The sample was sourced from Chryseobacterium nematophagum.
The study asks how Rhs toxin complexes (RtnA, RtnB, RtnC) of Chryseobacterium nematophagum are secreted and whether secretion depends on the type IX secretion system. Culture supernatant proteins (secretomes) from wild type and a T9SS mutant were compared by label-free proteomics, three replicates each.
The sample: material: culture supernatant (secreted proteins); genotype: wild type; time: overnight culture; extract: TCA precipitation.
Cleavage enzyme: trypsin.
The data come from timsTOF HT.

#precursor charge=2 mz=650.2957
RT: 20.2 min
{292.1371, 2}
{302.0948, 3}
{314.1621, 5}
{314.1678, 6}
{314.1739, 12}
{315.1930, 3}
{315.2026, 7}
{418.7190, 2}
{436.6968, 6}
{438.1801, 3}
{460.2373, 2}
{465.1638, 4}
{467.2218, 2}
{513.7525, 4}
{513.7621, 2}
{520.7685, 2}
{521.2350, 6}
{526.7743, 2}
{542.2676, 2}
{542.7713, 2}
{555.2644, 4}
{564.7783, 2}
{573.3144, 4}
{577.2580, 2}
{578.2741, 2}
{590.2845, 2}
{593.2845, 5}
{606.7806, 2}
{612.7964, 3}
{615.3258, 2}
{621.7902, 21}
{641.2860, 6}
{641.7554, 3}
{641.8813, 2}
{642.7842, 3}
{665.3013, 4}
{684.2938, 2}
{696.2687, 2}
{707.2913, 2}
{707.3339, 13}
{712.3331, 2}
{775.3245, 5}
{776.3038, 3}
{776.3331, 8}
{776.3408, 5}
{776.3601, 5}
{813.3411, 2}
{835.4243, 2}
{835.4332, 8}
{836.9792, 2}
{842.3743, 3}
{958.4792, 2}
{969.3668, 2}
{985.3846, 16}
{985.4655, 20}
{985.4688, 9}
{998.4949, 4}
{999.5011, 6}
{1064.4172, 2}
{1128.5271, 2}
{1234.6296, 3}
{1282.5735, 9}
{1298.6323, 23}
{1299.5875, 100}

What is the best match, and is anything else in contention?
1. GDEYKNYDPAK [99%]

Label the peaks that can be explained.
| m/z | ion |
|---|---|
| 1299.59 | parent |
| 621.79 | y10++ |
| 985.38 | b8 |
| 707.33 | y6 |
| 835.43 | y7 |
| 315.20 | y3 |
| 641.29 | parent-H2O++ |
| 521.24 | KNYD internal |
| 593.28 | y5 |
| 555.26 | y9-H2O++ |
| 998.49 | y8 |
| 465.16 | b4 |
| 302.09 | b3 |
| 707.29 | b6 |
| 1064.42 | b9-H2O |

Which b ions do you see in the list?
b3, b4, b6 and b8.

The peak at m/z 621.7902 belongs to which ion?
m/z 621.7902 is y10++: the last 10 residues (DEYKNYDPAK), charge 2+.

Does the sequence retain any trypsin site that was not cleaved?
Cleavage was missed after K5, for a total of 1.

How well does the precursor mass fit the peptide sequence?
The deviation from the calculated m/z of 650.2962 is -0.8 ppm.